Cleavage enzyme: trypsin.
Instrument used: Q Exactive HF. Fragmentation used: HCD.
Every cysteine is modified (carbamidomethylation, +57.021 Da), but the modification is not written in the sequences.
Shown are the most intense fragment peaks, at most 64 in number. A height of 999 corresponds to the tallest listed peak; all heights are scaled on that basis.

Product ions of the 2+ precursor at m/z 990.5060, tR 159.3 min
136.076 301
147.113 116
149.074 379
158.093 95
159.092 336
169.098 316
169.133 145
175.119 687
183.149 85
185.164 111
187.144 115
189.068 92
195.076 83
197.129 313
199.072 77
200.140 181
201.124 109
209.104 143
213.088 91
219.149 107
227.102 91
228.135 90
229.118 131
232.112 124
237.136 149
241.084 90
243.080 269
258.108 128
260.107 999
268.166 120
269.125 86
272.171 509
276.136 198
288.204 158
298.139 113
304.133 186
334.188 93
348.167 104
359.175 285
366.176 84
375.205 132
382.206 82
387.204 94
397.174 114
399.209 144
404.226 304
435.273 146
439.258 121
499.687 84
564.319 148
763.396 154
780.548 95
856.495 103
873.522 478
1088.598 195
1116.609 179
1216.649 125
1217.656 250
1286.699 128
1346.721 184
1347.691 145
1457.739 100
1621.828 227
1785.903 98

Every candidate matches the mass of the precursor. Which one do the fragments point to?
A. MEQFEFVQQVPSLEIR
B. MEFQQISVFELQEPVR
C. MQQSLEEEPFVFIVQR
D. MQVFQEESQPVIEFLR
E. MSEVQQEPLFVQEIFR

Which one? D, MQVFQEESQPVIEFLR. b and y ion matches: 2 for A, 2 for B, 2 for C, 10 for D and 3 for E.

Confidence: 99%
Ions assigned: y1-NH3 (158.093) | y1 (175.119) | a2 (232.112) | b2-NH3 (243.080) | b2 (260.107) | y2 (288.204) | b3 (359.175) | internal QVF (375.205) | y3 (435.273) | internal PVIE (439.258) | y4 (564.319) | y7-NH3 (856.495) | y7 (873.522) | y9 (1088.598) | y10 (1217.656) | y12-NH3 (1457.739) | y13 (1621.828)